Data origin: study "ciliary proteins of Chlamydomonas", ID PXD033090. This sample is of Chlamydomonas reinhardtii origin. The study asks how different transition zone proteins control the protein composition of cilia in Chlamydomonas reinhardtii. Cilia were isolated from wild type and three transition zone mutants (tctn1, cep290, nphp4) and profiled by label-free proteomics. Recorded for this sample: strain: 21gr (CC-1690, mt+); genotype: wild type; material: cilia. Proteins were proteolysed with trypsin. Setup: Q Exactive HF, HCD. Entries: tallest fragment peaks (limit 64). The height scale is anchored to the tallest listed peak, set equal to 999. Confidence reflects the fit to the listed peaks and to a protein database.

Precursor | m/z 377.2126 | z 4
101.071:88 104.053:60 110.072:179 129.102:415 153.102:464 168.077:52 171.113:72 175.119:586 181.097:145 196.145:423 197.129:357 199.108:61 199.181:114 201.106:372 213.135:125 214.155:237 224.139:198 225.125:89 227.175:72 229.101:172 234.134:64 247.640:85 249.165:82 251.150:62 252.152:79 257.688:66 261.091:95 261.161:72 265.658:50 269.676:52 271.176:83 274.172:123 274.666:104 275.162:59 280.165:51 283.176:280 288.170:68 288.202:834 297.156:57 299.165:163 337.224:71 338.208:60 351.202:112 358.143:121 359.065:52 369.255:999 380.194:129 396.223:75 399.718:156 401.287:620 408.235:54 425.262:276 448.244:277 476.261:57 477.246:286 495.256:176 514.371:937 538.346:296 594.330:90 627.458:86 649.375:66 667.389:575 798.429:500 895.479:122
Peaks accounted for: 175.12 -> y1+ +R | 288.20 -> y2+ +L | 425.26 -> y3+ +H | 213.14 -> y3++ | 538.35 -> y4+ +L | 269.68 -> y4++ | 667.39 -> y5+ +E | 798.43 -> y6+ +M | 399.72 -> y6++ | 895.48 -> y7+ +P | 448.24 -> y7++ | 299.17 -> y7+++ | 271.18 -> y2-NH3+ | 408.24 -> y3-NH3+ | 261.16 -> y4-NH3++ | 649.38 -> y5-H2O+ | 168.08 -> b2-H2O+ | 297.16 -> b3-NH3+ | 495.26 -> b5-NH3+ | 247.64 -> b5-H2O++ | 594.33 -> b6-NH3+ | 101.07 -> a1+ | 283.18 -> internal GKP | 358.14 -> internal PME | 380.19 -> internal ELH | 104.05 -> immonium M | 110.07 -> immonium H
Proposed peptide: QGKPTVPMELHLR, confident, 99%
Modifications: none; Molecular formula: C66H112N20O18S; Monoisotopic mass: 1504.8184 Da; Backbone bonds with an ion: 7 of 12; Precursor neutral mass: 1504.821 Da; Stretches of unproven order: Q1-V6